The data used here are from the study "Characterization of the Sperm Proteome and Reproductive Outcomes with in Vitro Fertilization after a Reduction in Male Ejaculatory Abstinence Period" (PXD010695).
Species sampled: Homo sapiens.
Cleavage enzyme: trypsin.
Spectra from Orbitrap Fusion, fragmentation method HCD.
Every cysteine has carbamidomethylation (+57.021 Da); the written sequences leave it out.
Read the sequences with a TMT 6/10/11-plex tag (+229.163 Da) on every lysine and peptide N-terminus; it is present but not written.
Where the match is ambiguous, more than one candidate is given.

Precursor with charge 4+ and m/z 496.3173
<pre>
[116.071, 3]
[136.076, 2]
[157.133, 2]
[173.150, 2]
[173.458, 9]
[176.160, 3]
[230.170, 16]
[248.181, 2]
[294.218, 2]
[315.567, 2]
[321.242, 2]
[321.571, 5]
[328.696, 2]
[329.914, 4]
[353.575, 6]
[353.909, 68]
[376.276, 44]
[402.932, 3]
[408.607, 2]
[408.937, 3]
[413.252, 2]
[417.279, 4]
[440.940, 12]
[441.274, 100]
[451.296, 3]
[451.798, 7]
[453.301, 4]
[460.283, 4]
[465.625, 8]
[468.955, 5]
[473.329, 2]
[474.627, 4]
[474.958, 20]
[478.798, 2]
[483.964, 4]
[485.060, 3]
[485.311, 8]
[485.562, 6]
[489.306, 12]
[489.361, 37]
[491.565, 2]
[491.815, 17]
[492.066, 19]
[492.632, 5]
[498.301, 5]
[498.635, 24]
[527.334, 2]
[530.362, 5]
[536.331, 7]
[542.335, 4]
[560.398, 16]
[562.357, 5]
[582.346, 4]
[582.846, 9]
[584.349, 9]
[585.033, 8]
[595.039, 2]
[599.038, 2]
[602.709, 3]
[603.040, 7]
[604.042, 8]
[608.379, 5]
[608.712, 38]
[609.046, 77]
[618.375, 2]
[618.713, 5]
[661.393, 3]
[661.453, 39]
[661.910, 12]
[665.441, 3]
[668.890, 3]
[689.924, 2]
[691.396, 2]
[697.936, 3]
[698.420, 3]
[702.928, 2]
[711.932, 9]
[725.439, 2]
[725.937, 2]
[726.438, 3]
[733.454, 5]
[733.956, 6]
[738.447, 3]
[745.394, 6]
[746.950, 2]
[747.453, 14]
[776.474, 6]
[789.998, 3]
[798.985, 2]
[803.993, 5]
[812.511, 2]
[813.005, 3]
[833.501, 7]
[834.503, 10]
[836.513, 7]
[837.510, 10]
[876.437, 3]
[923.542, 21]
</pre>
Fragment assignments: y1 +K 376.28 | y2 +L 489.36 | y3 +A 560.40 | y5 +DT 776.47 | y6 +F 923.54 | y8++ +KD 698.42 | b1++ +K 294.22 | b2+++ +K 315.57 | b3++ +D 530.36 | b3+++ 353.91 | b4+++ +F 402.93 | b5+++ +D 441.27 | b6++ +T 711.93 | b6+++ 474.96 | b7++ +A 747.45 | b7+++ 498.64 | b8++ +L 803.99 | b8+++ 536.33 | b6-H2O++ 702.93 | b7-H2O++ 738.45 | prec-H2O++++ 491.82 | prec-NH3++++ 492.07 | whole tag 230.17
Rank 1: KKDFDTALK - 99%
Elemental formula: C80[13C]16H160N16[15N]4O23; Precursor error: +0.9 ppm; From protein: Stress-induced-phosphoprotein 1 (STIP1, P31948); Position in protein: 238-246; Species: Homo sapiens; Neutral mass: 1981.240 Da; Order not fixed by the main ion series: none